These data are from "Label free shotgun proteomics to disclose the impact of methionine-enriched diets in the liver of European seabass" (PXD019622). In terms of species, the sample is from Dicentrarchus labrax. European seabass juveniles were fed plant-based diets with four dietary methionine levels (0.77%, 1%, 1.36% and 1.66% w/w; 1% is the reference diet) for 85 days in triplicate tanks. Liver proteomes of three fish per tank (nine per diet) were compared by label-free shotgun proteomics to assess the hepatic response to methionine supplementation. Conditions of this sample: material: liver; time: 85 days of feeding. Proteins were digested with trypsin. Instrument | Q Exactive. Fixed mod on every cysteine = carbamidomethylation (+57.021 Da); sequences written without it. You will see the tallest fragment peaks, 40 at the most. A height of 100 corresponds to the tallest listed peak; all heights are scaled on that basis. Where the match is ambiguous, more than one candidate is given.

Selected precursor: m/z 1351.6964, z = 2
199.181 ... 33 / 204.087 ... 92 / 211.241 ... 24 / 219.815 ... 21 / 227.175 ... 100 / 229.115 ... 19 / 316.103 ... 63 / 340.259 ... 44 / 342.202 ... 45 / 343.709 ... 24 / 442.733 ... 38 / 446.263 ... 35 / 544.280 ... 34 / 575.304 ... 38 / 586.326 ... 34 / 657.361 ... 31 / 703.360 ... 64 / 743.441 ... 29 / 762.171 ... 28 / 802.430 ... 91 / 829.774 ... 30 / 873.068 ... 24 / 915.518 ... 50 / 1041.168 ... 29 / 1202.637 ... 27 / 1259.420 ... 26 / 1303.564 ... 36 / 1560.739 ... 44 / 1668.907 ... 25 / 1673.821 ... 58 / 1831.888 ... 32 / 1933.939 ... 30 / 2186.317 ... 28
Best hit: ILLLDMATSALDNESEAIVQEALDK
Confidence: fairly confident, 90%
Calculated mass: 2701.3732 Da
Explained intensity: 50%
Backbone bonds with an ion: 11 of 24
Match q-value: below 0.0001
Protein match: Bile salt export pump (LOC127378842, A0A8C4HBF1)
Species: Dicentrarchus labrax
Precursor neutral mass: 2701.378 Da
Order taken from the database: L4-T8, S9-A10, D12-E14, S15-A17, A22-K25
Assignments: 199.18 a2, 227.18 b2, 340.26 b3, 342.20 LLD internal, 446.26 y4, 575.30 y5, 703.36 y6, 802.43 y7, 915.52 y8, 1202.64 y11, 1560.74 y14, 1673.82 y15, 1831.89 y17